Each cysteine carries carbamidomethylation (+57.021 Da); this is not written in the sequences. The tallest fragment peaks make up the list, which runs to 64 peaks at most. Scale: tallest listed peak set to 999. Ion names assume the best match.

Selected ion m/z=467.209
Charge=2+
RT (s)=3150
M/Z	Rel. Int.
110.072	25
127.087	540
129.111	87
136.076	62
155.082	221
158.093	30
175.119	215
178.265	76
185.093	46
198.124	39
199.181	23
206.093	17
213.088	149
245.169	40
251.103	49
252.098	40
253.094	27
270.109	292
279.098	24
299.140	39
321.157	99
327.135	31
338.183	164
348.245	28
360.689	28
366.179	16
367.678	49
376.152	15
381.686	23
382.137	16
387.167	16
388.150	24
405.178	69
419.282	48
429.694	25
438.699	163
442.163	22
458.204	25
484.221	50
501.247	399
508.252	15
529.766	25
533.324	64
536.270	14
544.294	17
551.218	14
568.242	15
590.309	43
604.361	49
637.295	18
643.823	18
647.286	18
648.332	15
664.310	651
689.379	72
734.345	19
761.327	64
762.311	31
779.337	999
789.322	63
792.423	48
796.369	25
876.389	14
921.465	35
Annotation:
- y5, 779.337
- y4, 664.310
- a2, 127.087
- y3, 501.247
- b3, 270.109
- b2, 155.082
- y1, 175.119
- y2, 338.183
- y6++, 438.699
- internal-PD, 213.088
- y2-NH3, 321.157
- y5-H2O, 761.327
- imm(Y), 136.076
- y3-NH3, 484.221
- internal-DY-CO, 251.103
- internal-PD-CO, 185.093
- b3-H2O, 252.098
- internal-YY-CO, 299.140
- internal-YY, 327.135
- y5-NH3, 762.311
- y1-NH3, 158.093
- precursor-H2O++, 458.204
- y6-H2O++, 429.694
- internal-DY, 279.098
- internal-DYY, 442.163
- y4-NH3, 647.286
- internal-PDY, 376.152
- y6, 876.389
Match: GPDYYYR (prob. 99%)
PTMs: none | Theoretical neutral mass: 932.4028 Da | Intensity explained: 79% | Source protein: Hypothetical conserved protein (RHE_CH00147, Q2KDW4) | Organism: Rhizobium etli | Measured neutral mass: 932.403 Da

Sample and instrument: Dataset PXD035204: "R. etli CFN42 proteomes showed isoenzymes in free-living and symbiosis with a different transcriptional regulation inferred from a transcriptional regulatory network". The specimen is from Rhizobium etli CFN 42. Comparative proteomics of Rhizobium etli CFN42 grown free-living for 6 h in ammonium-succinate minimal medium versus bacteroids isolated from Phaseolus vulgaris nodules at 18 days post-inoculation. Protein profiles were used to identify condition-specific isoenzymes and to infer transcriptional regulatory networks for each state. Recorded for this sample: strain: CFN42; material: free-living cells; setting: free-living culture; time: 6 h growth; medium: minimal medium with ammonium chloride and succinate. The protease used was trypsin. Acquisition details: instrument LTQ, fragmentation HCD.